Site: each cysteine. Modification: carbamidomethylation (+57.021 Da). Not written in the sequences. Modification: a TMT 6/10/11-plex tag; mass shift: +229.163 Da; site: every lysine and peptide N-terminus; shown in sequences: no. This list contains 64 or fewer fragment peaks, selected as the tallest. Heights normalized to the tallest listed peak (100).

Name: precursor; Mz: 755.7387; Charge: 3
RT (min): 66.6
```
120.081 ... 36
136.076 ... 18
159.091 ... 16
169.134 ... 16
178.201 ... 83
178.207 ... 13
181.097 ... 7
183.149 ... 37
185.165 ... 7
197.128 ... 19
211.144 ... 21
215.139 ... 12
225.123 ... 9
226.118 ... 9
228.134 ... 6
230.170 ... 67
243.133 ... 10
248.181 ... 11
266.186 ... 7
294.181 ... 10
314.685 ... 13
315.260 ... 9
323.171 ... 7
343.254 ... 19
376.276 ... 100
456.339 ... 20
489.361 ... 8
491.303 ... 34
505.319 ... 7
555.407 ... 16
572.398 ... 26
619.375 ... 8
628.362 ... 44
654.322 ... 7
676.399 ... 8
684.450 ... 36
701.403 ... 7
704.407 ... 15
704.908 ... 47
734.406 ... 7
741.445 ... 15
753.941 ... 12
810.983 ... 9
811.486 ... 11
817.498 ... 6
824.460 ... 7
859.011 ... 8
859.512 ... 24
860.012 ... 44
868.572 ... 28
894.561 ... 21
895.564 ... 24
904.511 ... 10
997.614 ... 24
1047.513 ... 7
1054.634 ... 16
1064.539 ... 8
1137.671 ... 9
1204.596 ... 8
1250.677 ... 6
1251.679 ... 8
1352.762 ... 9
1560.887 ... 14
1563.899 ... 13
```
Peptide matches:
1) IIVEAIEGM(+15.99)CYLHDK (confidence 0.99)
Theoretical neutral mass: 2264.1951 Da; Precursor mass error: -0.3 ppm; Explained intensity: 43%; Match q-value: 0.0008; Protein match: Receptor-interacting serine/threonine-protein kinase 1 (Ripk1, Q60855); Residues: 118-132; Protein's organism: Mus musculus; Observed mass: 2264.194 Da; Order taken from the database: A5-I6
Fragment matches: 136.076 imm. Y; 230.170 tag ion; 314.685 y3^2; 315.260 a1; 343.254 b1; 376.276 y1; 456.339 b2; 491.303 y2; 555.407 b3; 628.362 y3; 684.450 b4; 734.406 precursor-CH4SO^3; 741.445 y4; 868.572 b6; 904.511 y5; 997.614 b7; 1047.513 y6-NH3; 1054.634 b8; 1064.539 y6; 1137.671 b9-CH4SO; 1204.596 y8-CH4SO

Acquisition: Biological source: Mus musculus. Conditions of this sample: run type: fraction series; material: liver; genotype: Hlcs floxed; time: 24 h fasted; tmt mix: eGFP-injected control and iCre-injected Hlcs liver knockout; fraction: 8. Protease: trypsin. Fragment spectra were generated by HCD and measured on Orbitrap Fusion Lumos.